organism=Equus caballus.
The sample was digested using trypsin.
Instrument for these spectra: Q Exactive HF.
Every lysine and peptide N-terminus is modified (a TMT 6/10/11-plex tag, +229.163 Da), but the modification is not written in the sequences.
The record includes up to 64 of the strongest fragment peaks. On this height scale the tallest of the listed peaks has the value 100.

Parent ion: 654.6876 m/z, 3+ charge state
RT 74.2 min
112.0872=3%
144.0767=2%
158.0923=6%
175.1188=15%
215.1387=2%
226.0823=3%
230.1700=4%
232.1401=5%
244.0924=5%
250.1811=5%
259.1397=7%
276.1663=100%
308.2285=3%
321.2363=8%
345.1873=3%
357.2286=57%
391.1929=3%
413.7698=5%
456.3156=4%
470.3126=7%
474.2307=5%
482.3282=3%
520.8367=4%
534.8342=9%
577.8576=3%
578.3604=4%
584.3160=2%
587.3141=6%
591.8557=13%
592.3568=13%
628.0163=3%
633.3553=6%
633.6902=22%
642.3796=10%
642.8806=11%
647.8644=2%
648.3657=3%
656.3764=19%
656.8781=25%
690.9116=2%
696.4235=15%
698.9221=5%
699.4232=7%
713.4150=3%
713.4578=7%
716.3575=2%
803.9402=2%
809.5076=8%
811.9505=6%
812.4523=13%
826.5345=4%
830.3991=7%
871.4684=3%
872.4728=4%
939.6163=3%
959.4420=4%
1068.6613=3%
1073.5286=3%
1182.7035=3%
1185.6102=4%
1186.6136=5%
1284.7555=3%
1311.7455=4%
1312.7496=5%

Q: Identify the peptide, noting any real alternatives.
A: IRVDILENEIM(+15.99)DTR (confidence 0.99)

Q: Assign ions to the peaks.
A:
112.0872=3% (imm(R-NH3))
144.0767=2% (?)
158.0923=6% (y1-NH3)
175.1188=15% (y1)
215.1387=2% (?)
226.0823=3% (int EN-H2O)
230.1700=4% (intact tag)
232.1401=5% (?)
244.0924=5% (int EN)
250.1811=5% (b2++)
259.1397=7% (y2-NH3)
276.1663=100% (y2)
308.2285=3% (?)
321.2363=8% (?)
345.1873=3% (?)
357.2286=57% (b4++)
391.1929=3% (y3)
413.7698=5% (b5++)
456.3156=4% (?)
470.3126=7% (b6++)
474.2307=5% (y4-CH4SO)
482.3282=3% (b2-NH3)
520.8367=4% (?)
534.8342=9% (b7++)
577.8576=3% (?)
578.3604=4% (?)
584.3160=2% (?)
587.3141=6% (y5-CH4SO)
591.8557=13% (b8++)
592.3568=13% (b8++ iso1)
628.0163=3% (?)
633.3553=6% (prec-CH4SO+++)
633.6902=22% (?)
642.3796=10% (?)
642.8806=11% (?)
647.8644=2% (b9-NH3++)
648.3657=3% (b9-NH3++ iso1)
656.3764=19% (b9++)
656.8781=25% (b9++ iso1)
690.9116=2% (?)
696.4235=15% (b4-NH3)
698.9221=5% (?)
699.4232=7% (?)
713.4150=3% (?)
713.4578=7% (?)
716.3575=2% (y6-CH4SO)
803.9402=2% (?)
809.5076=8% (b5-NH3)
811.9505=6% (?)
812.4523=13% (?)
826.5345=4% (b5)
830.3991=7% (y7-CH4SO)
871.4684=3% (?)
872.4728=4% (?)
939.6163=3% (b6)
959.4420=4% (y8-CH4SO)
1068.6613=3% (b7)
1073.5286=3% (?)
1182.7035=3% (b8)
1185.6102=4% (y10-CH4SO)
1186.6136=5% (y10-CH4SO iso1)
1284.7555=3% (?)
1311.7455=4% (b9)
1312.7496=5% (b9 iso1)

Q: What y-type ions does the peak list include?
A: y1, y2 and y3.

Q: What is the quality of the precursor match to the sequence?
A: The error is -2.3 ppm relative to the theoretical m/z of 654.6891.

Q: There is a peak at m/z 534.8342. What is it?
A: That's b7++ at m/z 534.8342, in other words the first 7 residues (IRVDILE), charge 2+.